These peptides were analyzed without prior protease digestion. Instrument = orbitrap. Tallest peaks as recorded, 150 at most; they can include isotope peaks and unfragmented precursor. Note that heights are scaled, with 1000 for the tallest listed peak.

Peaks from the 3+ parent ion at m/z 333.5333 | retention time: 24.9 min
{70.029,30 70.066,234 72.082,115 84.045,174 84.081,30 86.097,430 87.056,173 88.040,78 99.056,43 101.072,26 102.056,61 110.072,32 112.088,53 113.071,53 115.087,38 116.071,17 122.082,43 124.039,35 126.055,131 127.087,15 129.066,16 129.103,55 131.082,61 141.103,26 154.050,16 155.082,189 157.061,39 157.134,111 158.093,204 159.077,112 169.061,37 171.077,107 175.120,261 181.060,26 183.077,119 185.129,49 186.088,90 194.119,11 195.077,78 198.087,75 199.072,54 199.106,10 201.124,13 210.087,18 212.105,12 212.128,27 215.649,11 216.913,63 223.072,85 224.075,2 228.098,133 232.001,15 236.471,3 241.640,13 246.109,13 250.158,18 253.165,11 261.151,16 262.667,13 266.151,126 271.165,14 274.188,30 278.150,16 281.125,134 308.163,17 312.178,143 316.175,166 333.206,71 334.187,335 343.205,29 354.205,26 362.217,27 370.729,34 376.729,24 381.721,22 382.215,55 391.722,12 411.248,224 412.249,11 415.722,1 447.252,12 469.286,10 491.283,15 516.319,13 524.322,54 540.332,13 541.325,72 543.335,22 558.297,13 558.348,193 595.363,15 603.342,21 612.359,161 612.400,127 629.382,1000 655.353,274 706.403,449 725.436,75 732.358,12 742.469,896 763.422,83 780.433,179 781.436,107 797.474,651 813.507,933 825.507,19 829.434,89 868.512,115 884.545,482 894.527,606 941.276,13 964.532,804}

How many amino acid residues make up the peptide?
The peptide is 9 residues long.

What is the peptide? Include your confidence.
NAALAQRVR
Conf.: 99%
Other candidates: none close

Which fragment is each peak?
72.08 → immonium V
84.05 → immonium Q-NH3
86.10 → immonium L/I
87.06 → a1
101.07 → immonium Q
112.09 → immonium R-NH3
157.13 → internal-AL-CO
158.09 → a2
169.06 → b2-NH3
175.12 → y1
185.13 → internal-AL
186.09 → b2
215.65 → y3 2+
271.17 → y4-NH3 2+
274.19 → y2
354.21 → b7-H2O 2+
469.29 → internal-LAQR
541.33 → y4-NH3
558.35 → y4
612.36 → y5-NH3
629.38 → y5
725.44 → y6-NH3
742.47 → y6
813.51 → y7
884.55 → y8

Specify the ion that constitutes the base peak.
m/z 629.382, ion y5, the last 5 residues (AQRVR), charge 1+.

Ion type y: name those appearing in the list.
y1, y2, y3, y4, y5, y6, y7 and y8.

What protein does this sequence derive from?
Transcription initiation factor IIA subunit 2 (GTF2A2, P52657), residues 45 to 53.